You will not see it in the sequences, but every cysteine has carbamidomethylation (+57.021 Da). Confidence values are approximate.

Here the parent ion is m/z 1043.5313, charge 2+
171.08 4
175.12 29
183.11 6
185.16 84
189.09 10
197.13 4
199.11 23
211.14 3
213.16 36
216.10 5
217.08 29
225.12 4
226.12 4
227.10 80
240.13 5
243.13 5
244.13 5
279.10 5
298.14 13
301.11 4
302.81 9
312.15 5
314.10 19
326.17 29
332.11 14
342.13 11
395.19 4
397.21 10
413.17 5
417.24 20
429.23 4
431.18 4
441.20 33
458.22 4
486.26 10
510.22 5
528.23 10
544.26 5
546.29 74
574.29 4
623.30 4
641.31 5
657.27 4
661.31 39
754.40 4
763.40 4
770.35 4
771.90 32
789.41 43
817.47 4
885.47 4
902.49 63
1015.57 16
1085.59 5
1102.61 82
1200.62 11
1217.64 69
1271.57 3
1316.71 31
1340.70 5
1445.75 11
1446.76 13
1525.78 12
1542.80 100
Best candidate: LVDTDPEVDSIIKDEIER - firm, 99%
Precursor error: +0.1 ppm | Bonds covered: 14 of 17 | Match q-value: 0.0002 | Source protein: Serine hydroxymethyltransferase, cytosolic (SHM2, P37291) | Species: Saccharomyces cerevisiae | Order not shown by the fragments: L1-V2, D3-T4, I16-E17
Ion assignments: 175.12 y1 | 417.24 y3 | 546.29 y4 | 661.31 y5 | 789.41 y6 | 902.49 y7 | 1015.57 y8 | 1102.61 y9 | 1217.64 y10 | 1316.71 y11 | 1445.75 y12 | 1542.80 y13 | 771.90 y13^2 | 213.16 b2 | 429.23 b4 | 544.26 b5 | 641.31 b6 | 770.35 b7 | 885.47 y7-17 | 1085.59 y9-17 | 1200.62 y10-17 | 1525.78 y13-17 | 623.30 b6-18 | 185.16 a2 | 189.09 internal DT-28 | 199.11 internal PE-28 | 217.08 internal DT | 225.12 internal EI-18 | 227.10 internal PE | 243.13 internal EI | 244.13 internal KD | 314.10 internal DTD-18 | 326.17 internal PEV | 332.11 internal DTD | 342.13 internal DPE | 431.18 internal VDTD | 441.20 internal DPEV | 486.26 internal IKDE | 528.23 internal PEVDS | 1446.76 y12+i

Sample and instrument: Sample: Saccharomyces cerevisiae. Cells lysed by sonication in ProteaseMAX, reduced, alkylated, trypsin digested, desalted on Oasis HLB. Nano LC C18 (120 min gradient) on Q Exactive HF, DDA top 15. The sample: medium: YPD. Digestion protease: trypsin. What were the spectra measured on? Q Exactive HF.